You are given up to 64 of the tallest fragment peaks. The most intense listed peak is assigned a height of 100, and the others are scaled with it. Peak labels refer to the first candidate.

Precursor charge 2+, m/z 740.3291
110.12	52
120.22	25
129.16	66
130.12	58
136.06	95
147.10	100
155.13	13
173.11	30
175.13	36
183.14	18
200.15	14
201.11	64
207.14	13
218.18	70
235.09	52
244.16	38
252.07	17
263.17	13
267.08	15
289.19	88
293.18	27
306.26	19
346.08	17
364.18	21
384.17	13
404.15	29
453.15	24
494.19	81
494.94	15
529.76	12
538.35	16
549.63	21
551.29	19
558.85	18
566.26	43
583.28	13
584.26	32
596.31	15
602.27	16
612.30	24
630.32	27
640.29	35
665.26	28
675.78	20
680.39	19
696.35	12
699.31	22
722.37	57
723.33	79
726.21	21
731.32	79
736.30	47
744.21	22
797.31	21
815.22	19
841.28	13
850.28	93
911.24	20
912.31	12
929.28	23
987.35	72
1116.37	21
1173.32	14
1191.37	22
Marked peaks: y1 +K at 147.10, y2 +A at 218.18, y3 +A at 289.19, y4 +D at 404.15, y5 +F at 551.29, y6 +N at 665.26, y7 +A at 736.30, y8 +N at 850.28, y9 +H at 987.35, y9++ at 494.19, y10 +E at 1116.37, y10++ at 558.85, y11++ +Y at 640.29, y12++ +A at 675.78, b2 +EA at 201.11, b3 +Y at 364.18, b5 +EH at 630.32, b6 +N at 744.21, b7 +A at 815.22, b8 +N at 929.28, b10 +FD at 1191.37, b10++ at 596.31, y1-H2O at 129.16, y2-H2O at 200.15, b2-H2O at 183.14, b3-H2O at 346.08, b5-H2O at 612.30, b6-H2O at 726.21, b7-H2O at 797.31, b8-H2O at 911.24, a2 at 173.11, a5 at 602.27, prec-H2O++ at 731.32, H immonium at 110.12, Y immonium at 136.06
Leading candidate: EAYEHNANFDAAK (99%)
Precursor mass error: +0.7 ppm; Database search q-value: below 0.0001; Protein: Putative endodeoxyribonuclease (SPN3US_0206, G5DEU9); Taxon: Salmonella phage; Order taken from the database: none

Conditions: The biological material was derived from Salmonella phage SPN3US. Sample conditions: material: cells; medium: M9CA medium with glucose. Proteins were cut into peptides with trypsin. Source instrument: Orbitrap Fusion Lumos. Expect fragment mass errors of up to 0.5 m/z.